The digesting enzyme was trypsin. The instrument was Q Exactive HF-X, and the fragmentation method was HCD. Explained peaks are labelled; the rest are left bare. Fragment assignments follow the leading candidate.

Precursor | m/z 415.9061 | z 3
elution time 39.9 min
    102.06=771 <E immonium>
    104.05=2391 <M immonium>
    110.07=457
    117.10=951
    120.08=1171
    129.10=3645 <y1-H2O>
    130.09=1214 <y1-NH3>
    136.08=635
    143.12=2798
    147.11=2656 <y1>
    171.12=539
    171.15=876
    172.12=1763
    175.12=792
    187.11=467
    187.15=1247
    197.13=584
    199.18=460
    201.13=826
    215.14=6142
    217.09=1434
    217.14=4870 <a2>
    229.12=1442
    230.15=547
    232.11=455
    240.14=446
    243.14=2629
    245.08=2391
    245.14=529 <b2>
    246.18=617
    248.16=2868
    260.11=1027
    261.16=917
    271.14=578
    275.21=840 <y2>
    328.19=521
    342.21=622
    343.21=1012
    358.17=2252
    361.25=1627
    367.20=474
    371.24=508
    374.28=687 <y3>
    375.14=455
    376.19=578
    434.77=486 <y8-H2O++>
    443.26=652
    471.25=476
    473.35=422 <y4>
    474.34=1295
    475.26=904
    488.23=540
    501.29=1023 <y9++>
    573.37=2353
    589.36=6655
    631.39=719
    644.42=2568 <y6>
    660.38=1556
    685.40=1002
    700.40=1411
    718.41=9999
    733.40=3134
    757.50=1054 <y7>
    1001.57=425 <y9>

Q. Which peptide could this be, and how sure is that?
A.
#1 MIDEIGNVVKK, confident, 99%
Probable co-eluting peptide: IEDILTK (2+), giving 243.14: b2; 248.16: y2; 358.17: b3; 361.25: y3; 471.25: b4; 589.36: y5; 718.41: y6